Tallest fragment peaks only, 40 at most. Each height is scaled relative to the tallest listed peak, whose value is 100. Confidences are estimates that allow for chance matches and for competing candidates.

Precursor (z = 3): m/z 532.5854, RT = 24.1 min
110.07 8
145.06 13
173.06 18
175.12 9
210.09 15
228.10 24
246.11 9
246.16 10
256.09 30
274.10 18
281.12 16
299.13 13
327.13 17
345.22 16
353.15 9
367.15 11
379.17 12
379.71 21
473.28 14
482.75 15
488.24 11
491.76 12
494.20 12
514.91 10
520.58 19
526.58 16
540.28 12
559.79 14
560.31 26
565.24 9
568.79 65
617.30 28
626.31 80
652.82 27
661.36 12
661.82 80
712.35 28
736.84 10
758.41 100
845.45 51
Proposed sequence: N(deam)GTADGPHSPTSQVAR
P(correct): 99%
PTMs: deamidation on N1 | Precursor mass error: +0.5 ppm | Intensity explained: 84% | Backbone bonds with an ion: 14 of 15 | Protein: Voltage-dependent L-type calcium channel subunit beta-4 (CACNB4, O00305) | Species: Homo sapiens | Observed mass: 1594.734 Da | Order not fixed by the main ion series: N1-G2
Peak assignments:
- 175.12: y1
- 246.16: y2
- 345.22: y3
- 473.28: y4
- 560.31: y5
- 661.36: y6
- 758.41: y7
- 379.71: y7^2
- 845.45: y8
- 491.76: y9^2
- 540.28: y10^2
- 568.79: y11^2
- 626.31: y12^2
- 661.82: y13^2
- 712.35: y14^2
- 173.06: b2
- 274.10: b3
- 482.75: y9-H2O^2
- 559.79: y11-H2O^2
- 617.30: y12-H2O^2
- 652.82: y13-H2O^2
- 256.09: b3-H2O
- 327.13: b4-H2O
- 367.15: b8-H2O^2
- 145.06: a2
- 246.11: a3
- 526.58: precursor-H2O^3
- 379.17: int(GPHS)
- 110.07: immonium H

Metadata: Sample from Homo sapiens. Cleavage enzyme: trypsin. MS2 fragmentation method: HCD.